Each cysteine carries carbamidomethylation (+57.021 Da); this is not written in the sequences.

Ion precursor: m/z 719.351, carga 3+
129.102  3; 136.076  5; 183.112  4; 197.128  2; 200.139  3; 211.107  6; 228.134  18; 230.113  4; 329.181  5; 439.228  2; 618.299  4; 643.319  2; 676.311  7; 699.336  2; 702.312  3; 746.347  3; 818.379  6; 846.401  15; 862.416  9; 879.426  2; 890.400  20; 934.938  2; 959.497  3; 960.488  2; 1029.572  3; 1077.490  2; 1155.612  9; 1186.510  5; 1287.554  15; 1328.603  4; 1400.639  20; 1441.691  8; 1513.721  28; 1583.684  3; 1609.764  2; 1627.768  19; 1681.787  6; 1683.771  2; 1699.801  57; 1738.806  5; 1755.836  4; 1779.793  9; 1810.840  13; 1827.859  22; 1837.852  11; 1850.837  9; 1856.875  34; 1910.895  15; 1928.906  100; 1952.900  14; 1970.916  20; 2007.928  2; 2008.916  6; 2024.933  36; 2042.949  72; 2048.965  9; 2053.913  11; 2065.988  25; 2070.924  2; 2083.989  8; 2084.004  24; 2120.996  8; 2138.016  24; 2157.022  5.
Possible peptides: unknown
Measured neutral mass: 2155.031 Da

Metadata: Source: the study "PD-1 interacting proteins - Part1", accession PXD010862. Organism of origin: Mus musculus. Short-term expanded CD4+ T cells were lysed in n-dodecyl-β-maltoside buffer. Affinity purification was on Strep-Tactin beads with D-biotin elution, then tryptic digestion. Analysis was on an Orbitrap Fusion Lumos using DDA HCD for the spectral library and SWATH-MS for quantification. Conditions of this sample: material: CD4+ effector T cells; extract: Strep-Tactin affinity purification of PD-1 complexes. Proteins were proteolysed with trypsin. Measurements were performed with Orbitrap Fusion Lumos as the instrument. Where isotope peaks gave a fragment's charge, it was converted to its singly charged m/z.